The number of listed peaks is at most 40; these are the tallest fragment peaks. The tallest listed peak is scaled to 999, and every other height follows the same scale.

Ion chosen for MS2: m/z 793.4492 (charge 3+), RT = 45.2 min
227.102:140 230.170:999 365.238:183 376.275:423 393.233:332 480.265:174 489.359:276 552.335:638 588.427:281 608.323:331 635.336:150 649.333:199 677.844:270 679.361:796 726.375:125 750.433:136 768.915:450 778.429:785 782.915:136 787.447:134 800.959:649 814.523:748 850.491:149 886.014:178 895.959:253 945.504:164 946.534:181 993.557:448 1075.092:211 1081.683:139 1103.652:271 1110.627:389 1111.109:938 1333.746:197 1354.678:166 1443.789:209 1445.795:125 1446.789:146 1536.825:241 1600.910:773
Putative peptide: [TMT6plex]-YSQAVPAVTEGPIPEVLK[TMT6plex] and a sodium ion in place of a proton (+21.982 Da), position not fixed by the fragments
Chance of being right: 0.90
Protein: Cathepsin D (CTSD, P07339); Residues: 55-72; Protein's organism: Homo sapiens; Observed mass: 2377.326 Da
Interpreted peaks:
  227.102 internal PE
  230.170 whole tag
  365.238 a1+
  376.275 y1+
  393.233 b1+
  480.265 b2+
  489.359 y2+
  588.427 y3+
  608.323 b3+
  679.361 b4+
  750.433 a5+
  778.429 b5+
  787.447 parent-H2O+++
  800.959 y13++
  814.523 y5+
  850.491 y14++
  886.014 y15++
  993.557 y17++
  1081.683 y8+
  1333.746 y10+
  1354.678 b11+
  1600.910 y13+

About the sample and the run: The sample was prepared from Homo sapiens. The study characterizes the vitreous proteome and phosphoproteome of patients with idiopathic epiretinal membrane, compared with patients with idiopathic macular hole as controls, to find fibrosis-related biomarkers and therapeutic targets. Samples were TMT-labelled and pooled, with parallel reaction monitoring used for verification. Digestion protease: trypsin. The measurements used Orbitrap Exploris 480 as the mass spectrometer and HCD for fragmentation.